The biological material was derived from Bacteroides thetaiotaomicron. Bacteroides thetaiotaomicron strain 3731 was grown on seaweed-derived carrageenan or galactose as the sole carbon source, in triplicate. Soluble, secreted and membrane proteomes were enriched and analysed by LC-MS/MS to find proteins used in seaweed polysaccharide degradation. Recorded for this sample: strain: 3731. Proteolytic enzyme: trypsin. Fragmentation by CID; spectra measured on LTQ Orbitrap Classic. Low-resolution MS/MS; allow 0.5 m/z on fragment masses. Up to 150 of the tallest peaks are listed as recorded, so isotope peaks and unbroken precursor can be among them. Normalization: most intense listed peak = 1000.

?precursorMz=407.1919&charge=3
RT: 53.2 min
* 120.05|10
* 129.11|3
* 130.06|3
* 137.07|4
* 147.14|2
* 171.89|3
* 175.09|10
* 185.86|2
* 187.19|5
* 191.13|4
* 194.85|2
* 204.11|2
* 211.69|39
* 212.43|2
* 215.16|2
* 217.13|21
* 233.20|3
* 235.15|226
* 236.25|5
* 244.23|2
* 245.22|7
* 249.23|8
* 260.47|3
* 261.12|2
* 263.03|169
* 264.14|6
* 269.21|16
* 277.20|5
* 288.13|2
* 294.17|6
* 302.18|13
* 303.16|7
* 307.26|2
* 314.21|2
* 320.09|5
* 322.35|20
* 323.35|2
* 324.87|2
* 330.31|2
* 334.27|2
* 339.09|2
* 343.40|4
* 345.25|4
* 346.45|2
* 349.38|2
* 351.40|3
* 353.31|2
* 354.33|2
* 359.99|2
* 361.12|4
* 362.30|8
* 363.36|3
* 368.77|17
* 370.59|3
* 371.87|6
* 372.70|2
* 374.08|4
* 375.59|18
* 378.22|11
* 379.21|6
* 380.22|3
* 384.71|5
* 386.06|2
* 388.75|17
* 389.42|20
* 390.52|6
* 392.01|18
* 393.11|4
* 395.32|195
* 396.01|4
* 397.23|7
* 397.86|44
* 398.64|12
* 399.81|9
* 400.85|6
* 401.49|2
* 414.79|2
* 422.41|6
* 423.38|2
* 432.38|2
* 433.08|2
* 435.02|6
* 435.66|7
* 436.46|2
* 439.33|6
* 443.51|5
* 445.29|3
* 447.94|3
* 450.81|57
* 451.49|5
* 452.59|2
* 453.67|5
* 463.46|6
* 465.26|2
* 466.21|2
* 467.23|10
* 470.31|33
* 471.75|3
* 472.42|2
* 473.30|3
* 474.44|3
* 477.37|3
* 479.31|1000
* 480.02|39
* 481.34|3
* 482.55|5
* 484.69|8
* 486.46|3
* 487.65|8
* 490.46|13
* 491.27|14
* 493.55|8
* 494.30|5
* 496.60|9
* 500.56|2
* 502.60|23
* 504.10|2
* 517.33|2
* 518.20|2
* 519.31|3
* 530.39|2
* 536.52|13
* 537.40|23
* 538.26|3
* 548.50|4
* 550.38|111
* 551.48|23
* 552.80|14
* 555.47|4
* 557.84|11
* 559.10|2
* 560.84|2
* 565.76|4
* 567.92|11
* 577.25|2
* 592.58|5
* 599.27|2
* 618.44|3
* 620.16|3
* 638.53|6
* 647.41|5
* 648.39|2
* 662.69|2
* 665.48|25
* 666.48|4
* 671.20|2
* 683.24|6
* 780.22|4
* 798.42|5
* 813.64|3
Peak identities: {"211.69": "y3(2+)", "450.81": "y7(2+)", "479.31": "y8(2+)", "263.03": "b2", "470.31": "y8-18(2+)", "235.15": "a2"}
Candidate: DFGSFEN(deam)FKK
Match probability: 95%
Error: -1.5 ppm | Matched intensity: 56% | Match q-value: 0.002 | Neutral mass: 1218.554 Da | Order taken from the database: D1-F2, S4-N7, F8-K10